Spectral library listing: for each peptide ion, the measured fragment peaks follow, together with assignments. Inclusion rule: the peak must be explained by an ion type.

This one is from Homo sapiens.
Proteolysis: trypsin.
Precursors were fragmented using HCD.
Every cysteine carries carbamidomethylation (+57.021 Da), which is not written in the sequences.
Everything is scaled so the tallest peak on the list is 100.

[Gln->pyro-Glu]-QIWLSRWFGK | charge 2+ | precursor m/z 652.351
101.072	5	imm Q
120.081	36	imm F
129.102	43	y1-H2O
130.086	24	y1-NH3
147.113	23	y1
159.092	100	imm W
186.124	10	y2-H2O
197.128	12	a2
201.124	4	internal LS
204.134	47	y2
351.203	16	y3
383.207	5	a3
411.203	41	b3
447.252	14	y7 2+
537.282	5	y4
540.292	23	y8 2+
693.384	14	y5
762.404	5	y6-H2O
763.385	12	y6-NH3
767.416	24	b6
780.415	71	y6
876.467	5	y7-NH3
893.501	41	y7
953.508	23	b7
1079.567	6	y8
1100.574	26	b8
1157.587	20	b9
Confidence: 99%

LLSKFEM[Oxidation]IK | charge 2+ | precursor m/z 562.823
129.103	63	y1-H2O
130.087	12	y1-NH3
147.113	25	y1
199.181	100	a2
216.135	26	internal SK
227.176	38	b2
314.208	6	b3
406.223	14	y6 2+
407.232	8	y3
417.742	11	y7-CH4SO 2+
440.731	9	y7-H2O 2+
449.739	63	y7 2+
474.284	10	y8-CH4SO 2+
497.273	7	y8-H2O 2+
506.281	39	y8 2+
530.825	60	p-CH4SO 2+
536.275	12	y4
553.814	24	p-H2O 2+
619.346	18	y5-CH4SO
683.344	50	y5
811.437	16	y6
834.472	48	y7-CH4SO
880.457	6	y7-H2O
898.472	85	y7
1011.558	9	y8
Confidence: 99%